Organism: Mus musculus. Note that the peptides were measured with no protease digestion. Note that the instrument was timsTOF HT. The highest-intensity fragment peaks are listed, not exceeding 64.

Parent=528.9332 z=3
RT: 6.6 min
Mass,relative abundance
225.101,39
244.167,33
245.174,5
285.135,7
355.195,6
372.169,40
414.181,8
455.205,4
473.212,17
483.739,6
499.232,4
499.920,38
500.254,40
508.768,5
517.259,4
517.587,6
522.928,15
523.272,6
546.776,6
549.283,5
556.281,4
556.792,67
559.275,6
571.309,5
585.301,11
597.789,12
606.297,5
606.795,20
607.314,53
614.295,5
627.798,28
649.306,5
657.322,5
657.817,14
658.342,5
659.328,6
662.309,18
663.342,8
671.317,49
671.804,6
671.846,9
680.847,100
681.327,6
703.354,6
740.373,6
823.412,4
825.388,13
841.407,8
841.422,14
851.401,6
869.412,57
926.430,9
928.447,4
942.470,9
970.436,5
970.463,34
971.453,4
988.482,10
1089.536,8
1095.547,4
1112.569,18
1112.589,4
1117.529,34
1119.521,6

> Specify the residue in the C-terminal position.
Lysine (K)

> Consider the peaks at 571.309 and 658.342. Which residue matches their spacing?
The gap is 87.033, which matches serine (S), residue mass 87.032.

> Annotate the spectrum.
225.101 = b2 | 244.167 = y2 | 285.135 = internal-HF | 355.195 = y3-H2O | 372.169 = b3 | 455.205 = b4-H2O | 473.212 = b4 | 499.232 = b9-NH3++ | 499.920 = y13+++ | 500.254 = y13+++ iso1 | 522.928 = prec-H2O+++ | 556.792 = y10++ | 571.309 = y5 | 597.789 = b11-H2O++ | 606.795 = b11++ | 607.314 = y11++ | 658.342 = y6 | 662.309 = b12-H2O++ | 671.317 = b12++ | 671.846 = y12-H2O++ | 680.847 = y12++ | 740.373 = y13-H2O++ | 1095.547 = y10-NH3 | 1112.569 = y10

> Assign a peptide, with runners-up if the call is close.
SHFTPNSRSPTEPK 99%